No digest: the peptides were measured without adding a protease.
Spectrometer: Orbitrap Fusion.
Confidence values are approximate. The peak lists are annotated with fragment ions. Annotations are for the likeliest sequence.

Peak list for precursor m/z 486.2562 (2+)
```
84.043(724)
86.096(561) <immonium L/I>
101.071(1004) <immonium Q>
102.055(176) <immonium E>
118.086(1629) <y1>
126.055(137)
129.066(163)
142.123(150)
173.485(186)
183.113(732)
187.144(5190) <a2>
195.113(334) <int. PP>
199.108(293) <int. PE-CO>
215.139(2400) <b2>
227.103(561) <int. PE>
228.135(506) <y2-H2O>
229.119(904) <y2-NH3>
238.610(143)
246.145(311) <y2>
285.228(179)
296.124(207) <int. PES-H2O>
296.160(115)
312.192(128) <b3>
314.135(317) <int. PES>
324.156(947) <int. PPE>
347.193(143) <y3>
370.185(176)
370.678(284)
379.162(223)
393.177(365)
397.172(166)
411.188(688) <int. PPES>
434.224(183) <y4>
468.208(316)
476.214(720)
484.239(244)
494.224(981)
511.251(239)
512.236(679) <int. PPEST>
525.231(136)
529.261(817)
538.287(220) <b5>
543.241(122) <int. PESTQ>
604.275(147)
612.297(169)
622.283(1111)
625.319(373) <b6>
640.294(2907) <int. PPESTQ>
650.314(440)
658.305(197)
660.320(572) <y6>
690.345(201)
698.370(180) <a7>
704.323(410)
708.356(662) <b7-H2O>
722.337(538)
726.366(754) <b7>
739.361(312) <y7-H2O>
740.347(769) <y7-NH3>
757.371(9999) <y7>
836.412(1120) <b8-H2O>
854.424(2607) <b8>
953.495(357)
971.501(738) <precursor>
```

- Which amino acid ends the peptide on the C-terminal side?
  Valine (V)

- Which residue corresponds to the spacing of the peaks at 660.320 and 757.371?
  The match is proline (P): gap 97.051, residue mass 97.053.

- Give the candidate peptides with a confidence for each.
  1) TLPPESTQV | 0.99

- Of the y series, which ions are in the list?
  y1, y2, y3, y4, y6 and y7.

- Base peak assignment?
  m/z 757.371 is identified as y7, representing the last 7 residues (PPESTQV), charge 1+.

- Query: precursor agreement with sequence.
  The m/z should be 486.2558 in theory, so the error is +0.7 ppm.

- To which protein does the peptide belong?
  Deoxyhypusine synthase (DHPS, P49366), residues 23 to 31.